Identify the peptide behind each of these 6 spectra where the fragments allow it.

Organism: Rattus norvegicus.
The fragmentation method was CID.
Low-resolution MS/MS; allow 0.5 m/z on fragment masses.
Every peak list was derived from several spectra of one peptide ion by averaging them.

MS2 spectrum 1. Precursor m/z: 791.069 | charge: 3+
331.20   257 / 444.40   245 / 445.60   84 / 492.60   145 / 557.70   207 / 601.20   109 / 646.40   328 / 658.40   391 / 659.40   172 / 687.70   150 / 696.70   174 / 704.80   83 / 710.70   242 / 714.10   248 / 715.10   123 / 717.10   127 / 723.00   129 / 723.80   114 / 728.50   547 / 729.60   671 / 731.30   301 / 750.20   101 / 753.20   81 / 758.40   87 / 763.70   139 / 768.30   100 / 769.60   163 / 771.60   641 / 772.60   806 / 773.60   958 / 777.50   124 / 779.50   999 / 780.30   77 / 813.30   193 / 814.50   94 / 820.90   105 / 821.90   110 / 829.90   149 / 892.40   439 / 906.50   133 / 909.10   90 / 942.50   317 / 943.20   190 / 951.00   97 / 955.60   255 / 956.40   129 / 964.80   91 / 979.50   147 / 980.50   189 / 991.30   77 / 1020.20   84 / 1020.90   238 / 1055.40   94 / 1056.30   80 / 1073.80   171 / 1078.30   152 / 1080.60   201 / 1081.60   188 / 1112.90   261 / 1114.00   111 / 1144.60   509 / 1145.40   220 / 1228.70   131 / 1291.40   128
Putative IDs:
* Q(pyro)LMDNEVLM(ox)AFTSYATIILAK (prob. 0.80)
* Q(pyro)LM(ox)DNEVLMAFTSYATIILAK (prob. 0.15)
Peak labels, assuming the first:
729.60,y(7)
1144.60,b(10)
892.40,y(8)
658.40,y(6)
646.40,b(11)(2+)
731.30,b(13)-H2O(2+)
1112.90,b(20)(2+)
331.20,y(3)
955.60,b(17)-H2O(2+)
714.10,b(6)
444.40,y(4)
1020.90,b(18)(2+)
1145.40,b(10) M+1
1080.60,y(10)
813.30,b(7)
696.70,b(12)(2+)
659.40,y(6) M+1
829.90,y(15)(2+)
979.50,y(9)
1291.40,b(11)
715.10,b(6) M+1
821.90,b(14)(2+)
951.00,y(17)(2+)
1055.40,b(9)-H2O
964.80,b(17)(2+)
1056.30,b(9)-H2O M+1

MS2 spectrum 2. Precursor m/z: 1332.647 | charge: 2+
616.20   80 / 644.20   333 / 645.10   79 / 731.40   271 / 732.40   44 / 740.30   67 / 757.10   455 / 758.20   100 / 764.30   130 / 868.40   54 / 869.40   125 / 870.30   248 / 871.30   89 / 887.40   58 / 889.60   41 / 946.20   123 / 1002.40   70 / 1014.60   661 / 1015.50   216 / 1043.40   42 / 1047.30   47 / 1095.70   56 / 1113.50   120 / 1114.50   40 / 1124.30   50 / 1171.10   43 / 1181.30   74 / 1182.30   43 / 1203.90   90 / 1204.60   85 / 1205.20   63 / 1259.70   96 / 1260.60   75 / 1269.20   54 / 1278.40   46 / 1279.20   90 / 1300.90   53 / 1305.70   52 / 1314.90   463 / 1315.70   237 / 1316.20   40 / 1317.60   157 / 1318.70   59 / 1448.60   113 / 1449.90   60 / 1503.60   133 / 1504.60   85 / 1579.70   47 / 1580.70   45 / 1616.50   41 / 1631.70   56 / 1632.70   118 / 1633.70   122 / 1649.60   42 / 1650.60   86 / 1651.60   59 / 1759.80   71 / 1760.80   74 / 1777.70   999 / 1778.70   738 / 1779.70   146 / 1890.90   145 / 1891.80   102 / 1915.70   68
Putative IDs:
* QEC(cam)GWLLPTMMGFVPADVELDKK (prob. 0.99)
Mods: carbamidomethylation on C3
Formula: C119H186N28O35S3
Stretches of unproven order: Q1-E2, C3-W5, P8-T9, G12-F13, P15-D17, V18-K23
Peak labels:
1777.70,y(16)
1778.70,y(16) M+1
1014.60,y(9)
757.10,b(6)-NH3
644.20,b(5)-NH3
731.40,y(6)
870.30,b(7)-NH3
1015.50,y(9) M+1
1317.60,y(12)
1890.90,y(17)
869.40,b(7)-H2O
946.20,y(17)(2+)
1113.50,y(10)
1632.70,b(14)-H2O
1448.60,y(13)
1891.80,y(17) M+1
758.20,b(6)-NH3 M+1
1259.70,b(22)(2+) or y(22)-H2O(2+)
1203.90,y(21)(2+)
871.30,b(7)-NH3 M+1
1650.60,b(14)
645.10,b(5)-NH3 M+1
1759.80,y(16)-H2O
1002.40,y(18)(2+)
1915.70,b(17)-H2O
1651.60,b(14) M+1
1318.70,y(12) M+1
887.40,b(7)
1579.70,y(14)
1580.70,y(14) M+1
732.40,y(6) M+1
889.60,y(16)(2+)
1114.50,y(10) M+1

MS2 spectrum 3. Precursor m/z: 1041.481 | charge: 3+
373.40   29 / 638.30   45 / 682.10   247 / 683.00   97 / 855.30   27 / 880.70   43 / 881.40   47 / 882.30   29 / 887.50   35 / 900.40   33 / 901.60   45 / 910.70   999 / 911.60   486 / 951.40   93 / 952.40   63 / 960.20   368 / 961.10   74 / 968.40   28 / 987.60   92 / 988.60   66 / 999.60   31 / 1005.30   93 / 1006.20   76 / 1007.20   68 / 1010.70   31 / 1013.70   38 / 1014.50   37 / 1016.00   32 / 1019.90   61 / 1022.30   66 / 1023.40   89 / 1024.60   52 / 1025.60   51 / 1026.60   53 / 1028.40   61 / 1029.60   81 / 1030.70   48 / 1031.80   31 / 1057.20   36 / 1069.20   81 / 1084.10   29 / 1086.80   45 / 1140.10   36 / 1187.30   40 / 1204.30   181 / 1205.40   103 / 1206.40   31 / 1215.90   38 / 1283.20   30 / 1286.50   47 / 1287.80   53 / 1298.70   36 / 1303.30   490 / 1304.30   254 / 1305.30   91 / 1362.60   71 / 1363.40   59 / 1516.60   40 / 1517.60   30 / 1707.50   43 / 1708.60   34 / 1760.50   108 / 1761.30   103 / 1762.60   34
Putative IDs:
* NWAWAEDLAFVPM(ox)NVPWQPEFQM(ox)QR (prob. 0.90)
Mods: oxidation on M13 and oxidation on M23
Formula: C144H200N36O39S2
Stretches of unproven order: N1-W4, A5-L8, P12-V15, P16-W17, P19-R25
Peak labels:
910.70,y(14)(2+)
1303.30,b(11)
960.20,y(15)(2+)
1304.30,b(11) M+1
1204.30,b(10)
1760.50,b(15)
1205.40,b(10) M+1
1761.30,b(15) M+1
951.40,y(7)
1069.20,y(17)(2+)
1362.60,y(10)
1022.30,b(17)(2+)
952.40,y(7) M+1
1363.40,y(10) M+1
1286.50,b(11)-NH3
880.70,b(15)(2+)
1187.30,b(10)-NH3
1057.20,b(9)
1283.20,y(21)(2+)
968.40,b(8)-H2O
855.30,b(7)-H2O

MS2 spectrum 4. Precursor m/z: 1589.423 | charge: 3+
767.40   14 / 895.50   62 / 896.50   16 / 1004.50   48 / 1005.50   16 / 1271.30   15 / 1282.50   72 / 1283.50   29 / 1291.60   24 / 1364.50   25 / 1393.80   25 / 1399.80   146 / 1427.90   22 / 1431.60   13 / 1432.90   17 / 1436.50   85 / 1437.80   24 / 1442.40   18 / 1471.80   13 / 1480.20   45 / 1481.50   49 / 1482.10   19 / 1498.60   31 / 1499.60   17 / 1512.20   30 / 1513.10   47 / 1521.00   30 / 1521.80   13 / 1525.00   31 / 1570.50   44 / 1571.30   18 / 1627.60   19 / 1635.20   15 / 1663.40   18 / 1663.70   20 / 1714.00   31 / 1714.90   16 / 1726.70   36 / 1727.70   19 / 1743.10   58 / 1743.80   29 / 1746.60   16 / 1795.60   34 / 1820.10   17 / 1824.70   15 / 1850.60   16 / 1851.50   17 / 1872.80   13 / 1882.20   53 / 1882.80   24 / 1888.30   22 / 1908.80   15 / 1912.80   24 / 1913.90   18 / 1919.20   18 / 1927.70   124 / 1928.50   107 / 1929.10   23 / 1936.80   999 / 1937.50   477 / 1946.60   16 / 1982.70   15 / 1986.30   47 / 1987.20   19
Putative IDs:
* VMVLQPAGVPGQYTYNSPHWGSFHSLSVVETDYDEYAFLFSK (prob. 0.90)
Mods: none
Formula: C222H313N51O65S
Stretches of unproven order: V1-Q5, P6-V9, G11-Y13, T14-L26, S27-V28, T31-D32, Y33-D34, E35-K42
Peak labels:
1936.80,y(33)(2+)
1937.50,b(35)-H2O(2+)
1399.80,y(37)(3+)
1927.70,y(33)-H2O(2+) or y(33)-NH3(2+)
1282.50,y(10)
895.50,b(9)
1004.50,y(8)
1570.50,b(29)(2+)
1726.70,y(14)
1714.00,y(29)(2+)
1498.60,y(12)
1283.50,y(10) M+1
1912.80,y(16)
1888.30,y(32)(2+)
1427.90,b(26)(2+)
1727.70,y(14) M+1
1913.90,y(16) M+1
1499.60,y(12) M+1
896.50,b(9) M+1
1005.50,y(8) M+1

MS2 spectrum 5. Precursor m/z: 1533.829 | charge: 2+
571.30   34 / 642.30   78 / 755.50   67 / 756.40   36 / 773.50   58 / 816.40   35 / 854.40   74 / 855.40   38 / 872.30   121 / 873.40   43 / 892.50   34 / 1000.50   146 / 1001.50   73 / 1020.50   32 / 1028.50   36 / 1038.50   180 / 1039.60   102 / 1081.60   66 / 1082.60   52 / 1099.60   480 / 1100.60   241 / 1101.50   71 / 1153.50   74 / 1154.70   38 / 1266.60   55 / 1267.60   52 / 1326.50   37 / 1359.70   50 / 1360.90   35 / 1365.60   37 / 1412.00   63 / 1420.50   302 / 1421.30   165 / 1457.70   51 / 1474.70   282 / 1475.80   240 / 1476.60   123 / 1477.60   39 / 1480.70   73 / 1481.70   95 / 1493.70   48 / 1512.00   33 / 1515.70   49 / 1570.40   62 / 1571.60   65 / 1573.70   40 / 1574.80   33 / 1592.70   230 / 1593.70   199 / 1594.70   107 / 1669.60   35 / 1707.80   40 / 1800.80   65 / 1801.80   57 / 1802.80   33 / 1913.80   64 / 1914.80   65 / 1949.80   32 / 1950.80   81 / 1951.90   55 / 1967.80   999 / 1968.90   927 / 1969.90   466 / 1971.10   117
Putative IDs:
* VKPGYLGTAIVPYDVQVIDEQGNVLPPGK (prob. 0.90)
Mods: none
Formula: C141H224N34O42
Stretches of unproven order: V1-K2, P3-T8, A9-I10, P12-Y13, E20-K29
Peak labels:
1967.80,y(18)
1968.90,y(18) M+1
1099.60,b(11)
1420.50,y(27)(2+)
1474.70,b(14)
1100.60,b(11) M+1
1475.80,b(14) M+1
1592.70,y(15)
1593.70,y(15) M+1
1038.50,y(10)
1000.50,b(10)
1039.60,y(10) M+1
854.40,y(16)(2+)
1153.50,y(11)
1001.50,b(10) M+1
1081.60,b(11)-H2O
1800.80,b(17)
1801.80,b(17) M+1
1266.60,y(12)
1267.60,y(12) M+1
1457.70,b(14)-NH3
1359.70,b(13)
1493.70,y(14)
1707.80,y(16)
1573.70,b(15)
1154.70,y(11) M+1
1365.60,y(13)
816.40,b(8)
1020.50,y(10)-H2O

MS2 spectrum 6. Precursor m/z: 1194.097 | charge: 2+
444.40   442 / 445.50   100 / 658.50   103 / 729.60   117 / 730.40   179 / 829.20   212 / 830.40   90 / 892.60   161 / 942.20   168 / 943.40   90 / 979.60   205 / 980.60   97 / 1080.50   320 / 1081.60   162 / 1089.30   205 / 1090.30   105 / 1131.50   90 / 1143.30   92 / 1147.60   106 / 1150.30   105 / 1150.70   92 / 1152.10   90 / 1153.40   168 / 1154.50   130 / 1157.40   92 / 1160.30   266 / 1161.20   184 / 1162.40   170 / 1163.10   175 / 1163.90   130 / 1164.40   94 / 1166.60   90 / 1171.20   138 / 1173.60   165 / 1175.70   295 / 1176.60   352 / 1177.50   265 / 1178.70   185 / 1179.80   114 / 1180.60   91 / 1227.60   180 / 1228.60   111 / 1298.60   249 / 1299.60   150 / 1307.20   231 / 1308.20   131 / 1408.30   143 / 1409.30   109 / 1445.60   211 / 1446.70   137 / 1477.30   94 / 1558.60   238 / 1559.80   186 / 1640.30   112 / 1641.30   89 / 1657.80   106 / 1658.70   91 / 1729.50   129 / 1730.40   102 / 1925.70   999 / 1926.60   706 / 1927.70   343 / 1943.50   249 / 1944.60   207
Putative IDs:
* Q(pyro)LM(ox)DNEVLM(ox)AFTSYATIILAK (prob. 0.99)
Mods: cyclisation to pyroglutamate on Q1, oxidation on M3 and oxidation on M9
Formula: C107H171N23O34S2
Stretches of unproven order: Q1-E6, T16-I17, I18-K21
Peak labels:
1925.70,b(17)-H2O
1926.60,b(17)-H2O M+1
444.40,y(4)
1080.50,y(10)
1160.30,b(10)
1298.60,y(12)
1558.60,y(14)
829.20,b(7)
1445.60,y(13)
979.60,y(9)
1089.30,b(9)
1161.20,b(10) M+1
1227.60,y(11)
942.20,b(8)
1081.60,y(10) M+1
892.60,y(8)
1299.60,y(12) M+1
1408.30,b(12)
1446.70,y(13) M+1
1729.50,b(15)
729.60,y(7)
1228.60,y(11) M+1
1409.30,b(12) M+1
1657.80,y(15)
1090.30,b(9) M+1
658.50,y(6)
1730.40,b(15) M+1
445.50,y(4) M+1
980.60,y(9) M+1
1143.30,b(10)-NH3